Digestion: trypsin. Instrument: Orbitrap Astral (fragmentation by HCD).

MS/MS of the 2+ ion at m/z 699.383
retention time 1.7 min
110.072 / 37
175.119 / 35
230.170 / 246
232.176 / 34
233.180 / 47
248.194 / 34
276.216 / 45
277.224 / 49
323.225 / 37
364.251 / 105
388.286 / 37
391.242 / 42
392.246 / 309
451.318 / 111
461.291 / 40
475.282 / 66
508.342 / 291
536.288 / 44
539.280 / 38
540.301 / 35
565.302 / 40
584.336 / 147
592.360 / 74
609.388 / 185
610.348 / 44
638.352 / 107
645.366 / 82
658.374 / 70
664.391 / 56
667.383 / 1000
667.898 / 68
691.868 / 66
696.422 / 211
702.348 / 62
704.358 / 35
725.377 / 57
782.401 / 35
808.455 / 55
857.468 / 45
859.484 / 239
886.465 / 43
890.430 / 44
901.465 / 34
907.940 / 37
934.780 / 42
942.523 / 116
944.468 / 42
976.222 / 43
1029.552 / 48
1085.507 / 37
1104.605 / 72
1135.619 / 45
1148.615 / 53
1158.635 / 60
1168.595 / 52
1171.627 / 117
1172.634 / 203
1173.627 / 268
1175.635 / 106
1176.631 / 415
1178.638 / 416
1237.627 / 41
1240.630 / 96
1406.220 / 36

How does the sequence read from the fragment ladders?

The precursor m/z of 699.383 at charge 2+ translates to a neutral mass of 1396.751 Da.

With water plus a proton (19.018) as the starting point, the y ladder from the C-terminus reads:
y1 451.318: +432.300 = K(+304.21)
y2 508.342: +57.024 = G
y3 609.388: +101.046 = T
y4 696.422: +87.034 = S
y5 859.484: +163.062 = Y
Between the last y ion and the whole peptide (MH+): 538.27 = a gap (could be M(+15.99) + S, after taking off the terminal +304.21, in either order)

b-ion series, N-terminus onward, starting at 1.007 (a proton):
b1 392.246: +391.239 = S with the terminal +304.21
b2 539.280: +147.034 = M(+15.99)
b3 702.348: +163.068 = Y
b5 890.430: +188.082 = a gap (could be S + T, in either order)
Mass difference, last b ion to MH+ minus H2O: 489.32 = a gap (could be G + K(+304.21), in either order)

Match: [TMTpro]-SM[Oxidation]YSTGK[TMTpro], calculated mass 1396.752 Da.

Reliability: 99%
Assigned peaks:
y1: 451.32
y2: 508.34
y3: 609.39
y4: 696.42
y5: 859.48
b1: 392.25
b2: 539.28
b3: 702.35
b5: 890.43
y3-NH3: 592.36
y6-CH4SO: 942.52
b2-CH4SO: 475.28
b4-CH4SO: 725.38
a1: 364.25
parent-CH4SO^2: 667.38